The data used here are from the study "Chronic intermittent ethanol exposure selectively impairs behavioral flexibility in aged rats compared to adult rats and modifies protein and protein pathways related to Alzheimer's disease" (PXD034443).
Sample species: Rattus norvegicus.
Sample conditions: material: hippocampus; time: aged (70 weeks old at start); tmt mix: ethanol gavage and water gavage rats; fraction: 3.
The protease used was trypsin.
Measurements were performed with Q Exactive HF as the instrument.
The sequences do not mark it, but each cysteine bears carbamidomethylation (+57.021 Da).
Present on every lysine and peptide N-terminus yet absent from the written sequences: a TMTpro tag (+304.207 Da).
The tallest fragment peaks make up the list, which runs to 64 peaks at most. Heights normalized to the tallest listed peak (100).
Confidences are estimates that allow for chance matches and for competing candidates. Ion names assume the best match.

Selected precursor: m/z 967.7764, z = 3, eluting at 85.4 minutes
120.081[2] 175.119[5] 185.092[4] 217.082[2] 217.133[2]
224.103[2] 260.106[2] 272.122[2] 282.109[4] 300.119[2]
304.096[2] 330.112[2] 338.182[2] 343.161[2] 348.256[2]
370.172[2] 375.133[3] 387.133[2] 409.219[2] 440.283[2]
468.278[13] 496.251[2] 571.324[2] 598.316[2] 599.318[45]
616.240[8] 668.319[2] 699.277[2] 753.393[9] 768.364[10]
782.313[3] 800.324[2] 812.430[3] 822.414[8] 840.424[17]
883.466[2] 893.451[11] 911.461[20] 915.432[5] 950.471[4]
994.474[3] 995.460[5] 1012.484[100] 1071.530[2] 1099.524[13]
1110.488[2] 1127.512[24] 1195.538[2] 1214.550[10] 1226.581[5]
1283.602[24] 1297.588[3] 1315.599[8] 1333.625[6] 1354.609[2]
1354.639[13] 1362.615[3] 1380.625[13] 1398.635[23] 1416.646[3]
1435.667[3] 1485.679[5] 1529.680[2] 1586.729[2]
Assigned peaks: [(175.119, "y1"), (338.182, "y2"), (409.219, "y3"), (496.251, "y4"), (768.364, "y7"), (915.432, "y8"), (1012.484, "y9"), (1127.512, "y10"), (1226.581, "y11"), (1283.602, "y12"), (1354.639, "y13"), (1485.679, "y14"), (1586.729, "y15"), (468.278, "b1"), (599.318, "b2"), (753.393, "b4"), (840.424, "b5"), (911.461, "b6"), (1099.524, "b8"), (1214.550, "b9"), (1315.599, "b10"), (1416.646, "b11"), (994.474, "y9-H2O"), (995.460, "y9-NH3"), (1110.488, "y10-NH3"), (822.414, "b5-H2O"), (893.451, "b6-H2O"), (950.471, "b7-H2O"), (1297.588, "b10-H2O"), (1398.635, "b11-H2O"), (1529.680, "b12-H2O"), (440.283, "a1"), (571.324, "a2"), (812.430, "a5"), (883.466, "a6"), (1071.530, "a8"), (217.082, "int. DT"), (260.106, "int. AGM"), (272.122, "int. GVD"), (304.096, "int. GMD"), (343.161, "int. AGVD"), (370.172, "int. PGSAG"), (375.133, "int. AGMD"), (120.081, "imm F")]
Likeliest peptide: YMPGSAGMDTTMAGVDPFTGNSAYR
Match confidence: confident
Elemental formula: C118[13C]7H190N30[15N]2O41S3; Calculated mass: 2900.3104 Da; Share of listed intensity explained: 87%; Protein's organism: Rattus norvegicus; Neutral mass: 2900.307 Da; Stretches of unproven order: P3-G4, G7-M8, T19-N21